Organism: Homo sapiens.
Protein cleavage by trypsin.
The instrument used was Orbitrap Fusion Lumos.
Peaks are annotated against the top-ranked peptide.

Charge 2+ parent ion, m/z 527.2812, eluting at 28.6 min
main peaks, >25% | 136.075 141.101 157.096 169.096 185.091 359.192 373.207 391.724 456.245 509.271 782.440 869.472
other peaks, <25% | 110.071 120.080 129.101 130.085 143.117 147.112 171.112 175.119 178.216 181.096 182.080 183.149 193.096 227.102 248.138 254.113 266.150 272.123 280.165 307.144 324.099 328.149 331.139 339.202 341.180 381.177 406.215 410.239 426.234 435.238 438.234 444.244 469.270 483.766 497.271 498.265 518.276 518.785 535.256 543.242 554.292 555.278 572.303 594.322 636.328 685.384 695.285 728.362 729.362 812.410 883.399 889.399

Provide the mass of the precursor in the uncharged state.
The expression (m/z − 1.00728) × 2 evaluates to 1052.548 Da.

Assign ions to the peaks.
782.440 y7+ | 869.472 y8+ | 157.096 a2+ | 185.091 b2+ | 391.724 y7++ | 169.096 internal AP | 141.101 internal AP-CO | 373.207 y3+ | 444.244 y4+ | 272.123 b3+ | 147.112 y1+ | 426.234 y4-H2O+ | 129.101 y1-H2O+ | 572.303 y5+ | 685.384 y6+ | 483.766 y9++ | 435.238 y8++ | 130.085 y1-NH3+ | 410.239 internal PLQA | 254.113 b3-H2O+ | 227.102 internal PE | 518.276 parent-H2O++ | 555.278 y5-NH3+ | 594.322 internal PSPLQA | 339.202 internal PLQ | 554.292 y5-H2O+

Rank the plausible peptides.
SPSPLQAPEK
ID confidence: very high, 99%

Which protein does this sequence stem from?
Protein EFR3 homolog B (EFR3B, Q9Y2G0), residues 214 to 223.

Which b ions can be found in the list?
b2 and b3.

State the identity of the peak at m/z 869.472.
m/z 869.472 = y8+; the last 8 residues (SPLQAPEK), charge 1+.

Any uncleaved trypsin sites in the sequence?
None were missed.